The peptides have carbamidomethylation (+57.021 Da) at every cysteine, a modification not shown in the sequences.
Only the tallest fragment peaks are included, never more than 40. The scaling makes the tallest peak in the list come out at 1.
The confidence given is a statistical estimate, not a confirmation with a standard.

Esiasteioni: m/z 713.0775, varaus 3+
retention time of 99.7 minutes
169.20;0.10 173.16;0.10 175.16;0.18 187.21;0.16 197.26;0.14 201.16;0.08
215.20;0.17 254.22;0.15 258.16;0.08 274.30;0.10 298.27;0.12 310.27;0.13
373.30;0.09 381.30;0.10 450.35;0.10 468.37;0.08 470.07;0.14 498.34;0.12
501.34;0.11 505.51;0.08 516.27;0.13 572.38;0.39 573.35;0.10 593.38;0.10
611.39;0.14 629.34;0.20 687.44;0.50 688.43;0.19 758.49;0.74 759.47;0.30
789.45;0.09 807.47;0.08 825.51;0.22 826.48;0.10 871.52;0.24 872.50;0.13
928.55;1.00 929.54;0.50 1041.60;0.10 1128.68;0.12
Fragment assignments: 175.16 -> y1+, 187.21 -> a2+ or y3++, 197.26 -> b2-H2O+, 215.20 -> b2+, 274.30 -> y2+, 298.27 -> b3-H2O+, 373.30 -> y3+, 498.34 -> b5-H2O+, 501.34 -> y4+, 505.51 -> b10++, 516.27 -> b5+, 572.38 -> y5+, 573.35 -> y5+ 13C, 611.39 -> b6-H2O+, 629.34 -> b6+, 687.44 -> y6+, 688.43 -> y6+ 13C, 758.49 -> y7+, 759.47 -> y7+ 13C, 807.47 -> b8-H2O+, 825.51 -> b8+, 826.48 -> b8+ 13C, 871.52 -> y8+, 872.50 -> y8+ 13C, 928.55 -> y9+, 929.54 -> y9+ 13C, 1041.60 -> y10+, 1128.68 -> y11+
Possible peptides:
* LTTAELPVLASLGIADAQVVR: very strong
Modified residues: none; Formula: C95H165N25O30; Monoisotopic mass: 2136.2154 Da; Error: -2.2 ppm; Share of listed intensity explained: 84%; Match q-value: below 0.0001; Neutral mass: 2136.211 Da; Stretches of unproven order: L1-T2, T3-E5, P7-V8, L9-A10

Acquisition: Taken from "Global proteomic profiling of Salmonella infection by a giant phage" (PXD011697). Recorded for this sample: organism: Salmonella enterica serovar Typhimurium; material: cells; medium: M9CA medium with glucose. Proteolytic enzyme: trypsin. The mass spectrometer used for acquisition was Orbitrap Fusion Lumos. Fragment m/z values are accurate only to about 0.5.